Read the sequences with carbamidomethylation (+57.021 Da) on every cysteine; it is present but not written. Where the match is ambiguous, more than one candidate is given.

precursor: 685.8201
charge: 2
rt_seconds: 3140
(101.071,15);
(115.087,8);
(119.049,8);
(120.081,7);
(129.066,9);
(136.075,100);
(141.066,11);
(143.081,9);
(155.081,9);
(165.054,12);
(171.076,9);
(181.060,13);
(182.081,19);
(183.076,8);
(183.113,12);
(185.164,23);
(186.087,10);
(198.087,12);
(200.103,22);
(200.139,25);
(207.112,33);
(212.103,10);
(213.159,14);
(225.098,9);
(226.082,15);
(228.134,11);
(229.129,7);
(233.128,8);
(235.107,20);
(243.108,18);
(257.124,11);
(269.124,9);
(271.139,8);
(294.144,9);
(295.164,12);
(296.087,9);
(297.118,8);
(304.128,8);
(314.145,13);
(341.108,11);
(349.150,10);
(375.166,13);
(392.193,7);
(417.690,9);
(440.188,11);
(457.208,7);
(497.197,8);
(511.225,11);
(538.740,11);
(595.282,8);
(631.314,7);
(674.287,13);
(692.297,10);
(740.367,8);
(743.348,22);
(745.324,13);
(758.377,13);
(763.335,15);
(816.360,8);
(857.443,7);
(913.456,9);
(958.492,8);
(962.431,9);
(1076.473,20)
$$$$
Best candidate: YAGGAGSGAAAQNLY
Assignment confidence: high
Calculated monoisotopic mass: 1369.6262 Da | Share of listed intensity explained: 45% | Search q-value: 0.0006 | Protein: Fructose-bisphosphate aldolase (bma-aldo-1, A0A0H5S7G0) | Position in protein: 343-357 | Organism: Brugia malayi | Precursor neutral mass: 1369.626 Da | Cleavage: one end was not made by the enzyme
Peaks accounted for: imm. Q = 101.071, imm. Y = 136.075, y1 = 182.081, internal-AGG = 186.087, internal-GAA = 200.103, a2 = 207.112, b2 = 235.107, internal-GGAG = 243.108, internal-AGGA = 257.124, internal-AAQ = 271.139, y2 = 295.164, internal-AQN = 314.145, b4 = 349.150, b9-H2O = 674.287, b9 = 692.297, b10-H2O = 745.324, b10 = 763.335, b11-H2O = 816.360, b12 = 962.431, b13 = 1076.473

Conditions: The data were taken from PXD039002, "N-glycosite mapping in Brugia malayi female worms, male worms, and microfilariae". Biological source: Brugia malayi. Conditions of this sample: material: microfilariae; time: microfilariae; treatment: PNGase F deglycosylation in 18O water; extract: total tryptic peptides (no enrichment). Digestion enzyme: trypsin. Instrument used: Q Exactive. Fragmentation used: HCD.